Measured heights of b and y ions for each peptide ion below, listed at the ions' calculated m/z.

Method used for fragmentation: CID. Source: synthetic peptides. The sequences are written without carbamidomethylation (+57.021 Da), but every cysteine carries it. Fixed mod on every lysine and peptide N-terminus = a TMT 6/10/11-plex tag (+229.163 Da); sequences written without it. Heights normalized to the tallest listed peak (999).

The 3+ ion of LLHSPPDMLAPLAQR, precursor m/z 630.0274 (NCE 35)
292.679; 10 (y5++) / 297.202; 20 (b3++) / 340.718; 30 (b4++) / 343.254; 30 (b1) / 374.215; 40 (y3) / 389.245; 30 (b5++) /
456.338; 50 (b2) / 487.299; 30 (y4) / 495.285; 170 (b7++) / 556.300; 40 (y10++) / 560.805; 140 (b8++) / 584.352; 320 (y5) /
593.397; 160 (b3) / 604.826; 999 (y11++) / 617.347; 160 (b9++) / 648.342; 60 (y12++) / 652.865; 290 (b10++) / 655.389; 180 (y6) /
680.429; 420 (b4) / 701.392; 10 (b11++) / 757.934; 10 (b12++) / 768.473; 80 (y7) / 773.414; 10 (y14++) / 793.452; 10 (b13++) /
857.482; 10 (b14++) / 899.513; 100 (y8) / 1014.540; 20 (y9) / 1111.593; 70 (y10) / 1208.646; 10 (y11)

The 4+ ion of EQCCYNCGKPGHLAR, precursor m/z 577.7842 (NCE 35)
175.119; 40 (y1) / 246.156; 50 (y2) / 248.653; 60 (y4++) / 277.164; 30 (y5++) / 325.690; 340 (y6++) / 336.549; 30 (y7+++) /
355.556; 60 (y8+++) / 359.240; 380 (y3) / 408.899; 130 (y9+++) / 446.914; 170 (y10+++) / 487.271; 300 (b2) / 496.299; 190 (y4) /
501.268; 140 (y11+++) / 504.319; 190 (y7++) / 532.830; 519 (y8++) / 553.320; 280 (y5) / 554.612; 100 (y12+++) / 607.955; 110 (y13+++) /
612.845; 669 (y9++) / 647.302; 260 (b3) / 650.373; 979 (y6) / 669.867; 999 (y10++) / 688.327; 170 (b13+++) / 712.006; 80 (b14+++) /
751.398; 500 (y11++) / 807.333; 480 (b4) / 829.878; 470 (b9++) / 831.414; 170 (y12++) / 911.429; 20 (y13++) / 970.396; 130 (b5) /
1084.439; 50 (b6)

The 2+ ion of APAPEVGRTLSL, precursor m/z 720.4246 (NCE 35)
301.207; 260 (b1) / 398.260; 20 (b2) / 469.297; 100 (b3) / 486.280; 40 (y9++) / 504.295; 70 (b8++) / 521.798; 10 (y10++) /
554.819; 30 (b9++) / 570.325; 10 (y11++) / 589.367; 20 (y5) / 611.361; 60 (b10++) / 646.388; 60 (y6) / 654.877; 100 (b11++) /
695.393; 200 (b5) / 745.457; 210 (y7) / 794.461; 60 (b6) / 851.482; 20 (b7) / 874.499; 10 (y8) / 971.552; 200 (y9) /
1042.589; 30 (y10) / 1139.642; 999 (y11)

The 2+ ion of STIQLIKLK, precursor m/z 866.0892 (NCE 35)
317.202; 112 (b1) / 376.276; 775 (y1) / 418.250; 214 (b2) / 480.355; 20 (y4++) / 489.360; 367 (y2) / 531.334; 469 (b3) /
536.897; 61 (y5++) / 600.926; 92 (y6++) / 621.913; 438 (b7++) / 657.468; 112 (y7++) / 659.393; 591 (b4) / 678.455; 377 (b8++) /
707.992; 235 (y8++) / 772.477; 642 (b5) / 846.618; 999 (y3) / 885.561; 469 (b6) / 959.702; 571 (y4) / 1072.786; 438 (y5) /
1200.844; 489 (y6) / 1242.819; 520 (b7) / 1313.928; 163 (y7) / 1355.903; 703 (b8) / 1414.976; 235 (y8)

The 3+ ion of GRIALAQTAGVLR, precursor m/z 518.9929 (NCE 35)
175.119; 230 (y1) / 222.650; 80 (y4++) / 278.692; 30 (b3++) / 287.192; 20 (b1) / 288.203; 60 (y2) / 314.211; 90 (b4++) /
370.753; 120 (b5++) / 387.271; 40 (y3) / 406.271; 180 (b6++) / 443.293; 20 (b2) / 444.293; 320 (y4) / 464.782; 10 (y9++) /
470.301; 440 (b7++) / 500.301; 40 (y10++) / 515.330; 40 (y5) / 520.824; 50 (b8++) / 556.377; 200 (b3) / 556.843; 110 (y11++) /
584.854; 999 (b10++) / 616.378; 460 (y6) / 627.414; 30 (b4) / 634.388; 949 (b11++) / 634.893; 779 (y12++) / 690.930; 440 (b12++) /
740.498; 40 (b5) / 744.436; 220 (y7) / 811.535; 50 (b6) / 815.473; 160 (y8) / 928.557; 40 (y9) / 939.594; 30 (b7) /
999.595; 30 (y10) / 1112.679; 30 (y11) / 1168.700; 50 (b10) / 1267.768; 20 (b11) / 1268.780; 10 (y12)